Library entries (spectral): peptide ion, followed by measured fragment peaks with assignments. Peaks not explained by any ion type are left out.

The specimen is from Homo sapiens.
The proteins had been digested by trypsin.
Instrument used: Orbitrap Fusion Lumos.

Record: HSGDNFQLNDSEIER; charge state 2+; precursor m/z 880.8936
175.118	337	y1
197.103	162	a2
225.098	999	b2
397.149	243	b4
417.243	147	y3
633.321	611	y5
658.256	162	b6
748.341	171	y6
786.319	231	b7
871.891	736	p-H2O 2+
975.476	501	y8
1103.540	369	y9
1128.466	176	b10
1250.587	303	y10
1364.648	507	y11
1536.684	750	y13
1623.724	827	y14
Conf.: near certain

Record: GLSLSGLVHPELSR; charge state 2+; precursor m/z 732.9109
143.117	250	a2
171.112	121	b2
173.127	100	internal-LS-CO
175.118	185	y1
201.123	68	internal-LS
240.134	204	b3-H2O
258.145	419	b3
353.219	85	b4-H2O
375.235	97	y3
458.262	63	b5
497.271	85	b6-H2O
504.284	81	y4
547.803	110	y10 2+
601.331	999	y5
604.338	70	y11 2+
647.863	73	y12 2+
648.362	107	y12 2+ 13C
709.419	53	b8-H2O
723.902	80	p-H2O 2+
738.388	736	y6
837.459	555	y7
846.485	49	b9-H2O
864.494	174	b9
950.542	129	y8
989.540	54	y9-H2O
1007.561	537	y9
1094.590	848	y10
1207.672	74	y11
1294.707	149	y12
Conf.: near certain